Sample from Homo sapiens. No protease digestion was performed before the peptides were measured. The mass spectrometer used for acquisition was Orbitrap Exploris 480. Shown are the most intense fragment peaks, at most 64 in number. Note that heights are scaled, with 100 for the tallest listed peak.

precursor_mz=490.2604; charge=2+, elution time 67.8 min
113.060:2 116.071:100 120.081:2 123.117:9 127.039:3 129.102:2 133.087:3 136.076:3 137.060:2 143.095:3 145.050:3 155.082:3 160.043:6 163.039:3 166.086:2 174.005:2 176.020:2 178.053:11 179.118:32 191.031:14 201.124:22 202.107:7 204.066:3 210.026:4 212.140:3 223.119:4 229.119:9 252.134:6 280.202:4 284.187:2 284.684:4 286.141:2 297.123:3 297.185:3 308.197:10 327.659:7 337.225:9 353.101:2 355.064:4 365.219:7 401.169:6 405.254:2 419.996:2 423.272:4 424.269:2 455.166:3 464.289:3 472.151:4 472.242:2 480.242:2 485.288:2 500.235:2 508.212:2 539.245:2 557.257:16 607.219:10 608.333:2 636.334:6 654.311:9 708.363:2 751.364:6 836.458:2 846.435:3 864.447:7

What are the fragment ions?
- y1, 116.071
- GP internal, 155.082
- a2, 201.124
- b2, 229.119
- GPP internal, 252.134
- b3, 286.141
- y3-H2O, 308.197
- GPPI internal, 365.219
- b4, 401.169
- a5, 472.242
- b5, 500.235
- b6-H2O, 539.245
- b6, 557.257
- b7, 654.311
- b8, 751.364
- a9, 836.458
- b9-H2O, 846.435
- b9, 864.447

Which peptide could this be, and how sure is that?
DLGDVGPPIP
ID confidence: 0.99
Could also be: none close

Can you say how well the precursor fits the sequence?
Calc. m/z 490.2584, error +4.1 ppm.

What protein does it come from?
Olfactomedin-4 (OLFM4, Q6UX06), residues 21 to 30.

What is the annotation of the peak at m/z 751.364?
The ion b8 accounts for m/z 751.364: the first 8 residues (DLGDVGPP), charge 1+.

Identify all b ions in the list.
b2, b3, b4, b5, b6, b7, b8 and b9.